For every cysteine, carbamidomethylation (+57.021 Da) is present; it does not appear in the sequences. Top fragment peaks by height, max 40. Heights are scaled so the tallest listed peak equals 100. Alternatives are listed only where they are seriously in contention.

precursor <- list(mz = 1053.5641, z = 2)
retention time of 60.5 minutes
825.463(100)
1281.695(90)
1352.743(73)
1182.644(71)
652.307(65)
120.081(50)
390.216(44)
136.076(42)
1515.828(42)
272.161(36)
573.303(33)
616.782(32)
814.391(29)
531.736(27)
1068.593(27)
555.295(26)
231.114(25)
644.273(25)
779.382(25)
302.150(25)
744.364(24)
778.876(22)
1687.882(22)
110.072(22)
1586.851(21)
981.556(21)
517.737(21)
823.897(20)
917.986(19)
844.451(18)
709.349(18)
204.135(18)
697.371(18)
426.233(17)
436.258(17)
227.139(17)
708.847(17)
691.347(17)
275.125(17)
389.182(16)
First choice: SALFTAYAVNSRPPLQWGK (near certain, 99%)
Calculated mass: 2105.1058 Da
Backbone bonds with an ion: 12 of 18
Taxon: Homo sapiens
Order not fixed by the main ion series: S1-L3, P13-Q16, G18-K19
Annotation:
ion	m/z
y2	204.135
y3	390.216
y7	825.463
y8	981.556
y9	1068.593
y10	1182.644
y11	1281.695
y12	1352.743
y13	1515.828
y14	1586.851
y15	1687.882
y15(2+)	844.451
y16(2+)	917.986
b3	272.161
b6-H2O	573.303
internal PPLQ	436.258
F immonium	120.081
Y immonium	136.076

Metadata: The sample was obtained from Homo sapiens. Dissociation method: HCD.